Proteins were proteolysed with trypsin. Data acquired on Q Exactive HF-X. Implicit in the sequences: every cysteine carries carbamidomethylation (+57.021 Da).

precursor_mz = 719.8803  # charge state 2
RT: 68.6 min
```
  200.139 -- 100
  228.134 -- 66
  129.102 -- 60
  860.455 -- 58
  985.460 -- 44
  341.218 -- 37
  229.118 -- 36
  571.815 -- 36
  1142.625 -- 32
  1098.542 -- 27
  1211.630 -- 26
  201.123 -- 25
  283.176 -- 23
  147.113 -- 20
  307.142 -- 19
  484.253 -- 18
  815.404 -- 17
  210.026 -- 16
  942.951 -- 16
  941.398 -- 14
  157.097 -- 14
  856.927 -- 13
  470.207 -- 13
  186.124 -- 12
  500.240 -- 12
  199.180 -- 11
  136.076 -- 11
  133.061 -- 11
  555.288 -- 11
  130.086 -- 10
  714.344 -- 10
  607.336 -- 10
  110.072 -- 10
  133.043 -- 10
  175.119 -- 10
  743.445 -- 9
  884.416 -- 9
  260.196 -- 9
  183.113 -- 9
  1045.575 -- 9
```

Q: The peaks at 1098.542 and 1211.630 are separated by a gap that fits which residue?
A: Observed 113.088, residue mass 113.084, matched to leucine or isoleucine (L/I).

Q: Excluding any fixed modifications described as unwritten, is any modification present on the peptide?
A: No modification to report.

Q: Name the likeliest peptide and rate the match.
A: NILITDDVAHAEK 99%

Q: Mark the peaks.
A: {"a2": 200.139, "b2": 228.134, "y1-H2O": 129.102, "y9": 985.460, "b3": 341.218, "y10": 1098.542, "y11": 1211.630, "y1": 147.113, "y4": 484.253, "y5": 555.288, "y1-NH3": 130.086, "H immonium": 110.072, "y8": 884.416}

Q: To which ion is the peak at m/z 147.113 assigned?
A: Identity of m/z 147.113: y1 - the last residue (K), charge 1+.

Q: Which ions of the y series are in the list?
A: y1, y4, y5, y8, y9, y10 and y11.